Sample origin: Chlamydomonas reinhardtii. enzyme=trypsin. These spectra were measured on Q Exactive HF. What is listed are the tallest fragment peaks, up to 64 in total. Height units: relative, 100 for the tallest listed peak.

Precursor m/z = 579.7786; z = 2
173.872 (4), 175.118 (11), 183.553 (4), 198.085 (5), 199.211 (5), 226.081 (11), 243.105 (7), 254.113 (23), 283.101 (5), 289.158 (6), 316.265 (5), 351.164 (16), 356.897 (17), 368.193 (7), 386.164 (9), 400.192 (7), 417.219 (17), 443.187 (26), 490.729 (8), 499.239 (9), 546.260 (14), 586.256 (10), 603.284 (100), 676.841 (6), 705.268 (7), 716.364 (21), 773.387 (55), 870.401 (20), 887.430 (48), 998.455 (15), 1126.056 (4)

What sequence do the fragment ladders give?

At charge 2+, a precursor m/z of 579.7786 gives a neutral mass of 1157.543 Da.

y series, read from the C-terminus, starting from water plus a proton (19.018):
y1 175.118: +156.100 = R
y2 289.158: +114.040 = N
y3 417.219: +128.061 = Q
y4 546.260: +129.041 = E
y5 603.284: +57.024 = G
y6 716.364: +113.080 = L/I
y7 773.387: +57.023 = G
y8 887.430: +114.043 = N
Subtract the last y ion from the whole peptide (MH+): 271.12 = tentatively D + R, order unknown

The b ions, taken from the N-terminus, build up from a proton (1.007):
b ion 386.164: +385.157 = an unresolved gap
b ion 443.187: +57.023 = G
b ion 870.401: +427.214 = an unresolved gap
Mass difference, last b ion to MH+ minus H2O: 270.14 = tentatively N + R, order unknown

What the steps support is <271.12>NGLGEQNR; they leave the rest open. Leu and Ile weigh the same, so both are written L.

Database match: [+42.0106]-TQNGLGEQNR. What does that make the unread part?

271.12: [+42.0106]-TQ, 271.117 by calculation
Peptide mass: 1157.543 Da (calculated).

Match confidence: secure
Annotated peaks:
175.118	y1
243.105	internal QN
254.113	b2-H2O
289.158	y2
386.164	b3
400.192	y3-NH3
417.219	y3
443.187	b4
499.239	y9-H2O(2+)
546.260	y4
586.256	y5-NH3
603.284	y5
716.364	y6
773.387	y7
870.401	b8
887.430	y8
998.455	y9-NH3